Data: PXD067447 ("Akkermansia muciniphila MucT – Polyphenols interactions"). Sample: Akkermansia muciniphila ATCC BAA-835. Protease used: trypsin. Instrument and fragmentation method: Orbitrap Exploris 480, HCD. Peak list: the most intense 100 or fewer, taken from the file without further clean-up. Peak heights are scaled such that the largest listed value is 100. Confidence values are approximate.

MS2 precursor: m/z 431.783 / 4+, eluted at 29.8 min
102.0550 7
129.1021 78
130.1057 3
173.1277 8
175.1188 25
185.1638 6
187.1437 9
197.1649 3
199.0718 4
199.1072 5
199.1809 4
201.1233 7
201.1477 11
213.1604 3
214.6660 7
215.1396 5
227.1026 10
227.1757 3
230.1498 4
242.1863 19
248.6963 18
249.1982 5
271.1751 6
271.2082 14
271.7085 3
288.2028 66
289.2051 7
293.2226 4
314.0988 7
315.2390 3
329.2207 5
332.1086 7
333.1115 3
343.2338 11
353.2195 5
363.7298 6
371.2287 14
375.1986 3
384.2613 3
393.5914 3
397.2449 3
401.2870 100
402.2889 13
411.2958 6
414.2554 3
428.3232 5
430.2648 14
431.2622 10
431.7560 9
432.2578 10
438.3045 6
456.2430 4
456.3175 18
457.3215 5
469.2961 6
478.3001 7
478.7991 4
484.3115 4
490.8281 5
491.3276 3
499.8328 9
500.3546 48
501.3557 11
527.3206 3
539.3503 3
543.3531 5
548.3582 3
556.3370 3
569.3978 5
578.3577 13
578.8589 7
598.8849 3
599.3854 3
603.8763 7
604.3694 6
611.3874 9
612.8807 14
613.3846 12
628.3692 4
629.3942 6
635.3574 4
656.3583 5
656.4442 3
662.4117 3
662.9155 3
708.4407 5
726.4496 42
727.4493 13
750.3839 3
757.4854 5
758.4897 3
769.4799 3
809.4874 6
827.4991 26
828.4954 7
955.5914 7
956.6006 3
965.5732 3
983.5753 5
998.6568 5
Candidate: LKTLLSLKTPEVIIR [0.98]
Chemical formula: C80H146N20O21
Bond coverage: 12 of 14
Precursor neutral mass: 1723.103 Da
Labelled peaks: y3 = 401.2870 | y2 = 288.2028 | y4 = 500.3546 | y6 = 726.4496 | y7 = 827.4991 | y1 = 175.1188 | b2 = 242.1863 | b4 = 456.3175 | b11++ = 612.8807 | int(SLKT) = 430.2648 | y10++ = 578.3577 | y6 M+1 = 727.4493 | y3 M+1 = 402.2889 | b11++ M+1 = 613.3846 | y4 M+1 = 501.3557 | b3 = 343.2338 | y3++ = 201.1477 | int(PE) = 227.1026 | b9++ = 499.8328 | int(TL-CO) = 187.1437 | y5-H2O = 611.3874 | int(LS-CO) = 173.1277 | y2 M+1 = 289.2051 | y8 = 955.5914 | y8++ = 478.3001 | y10++ M+1 = 578.8589 | y7 M+1 = 828.4954 | b11-H2O++ = 603.8763 | imm. E = 102.0550 | int(LS) = 201.1233 | y2-NH3 = 271.1751 | y6++ = 363.7298 | b11-NH3++ = 604.3694 | y8-H2O++ = 469.2961 | int(VI-CO) = 185.1638 | y5 = 629.3942 | b4-H2O = 438.3045 | y7-H2O = 809.4874 | b5 = 569.3978 | int(TP) = 199.1072 | int(SLK) = 329.2207 | int(TL) = 215.1396 | y6-H2O = 708.4407 | b9-H2O++ = 490.8281 | b4 M+1 = 457.3215 | a4 = 428.3232 | b9 = 998.6568 | int(KTPE) = 456.2430 | int(LL-CO) = 199.1809 | int(KT) = 230.1498 | y8++ M+1 = 478.7991 | b12++ M+1 = 662.9155 | b10++ = 548.3582 | y8 M+1 = 956.6006 | y3-NH3 = 384.2613 | b9-H2O++ M+1 = 491.3276 | b12++ = 662.4117 | int(VI) = 213.1604 | y7++ = 414.2554 | int(LL) = 227.1757 | b10-H2O++ = 539.3503 | a3 = 315.2390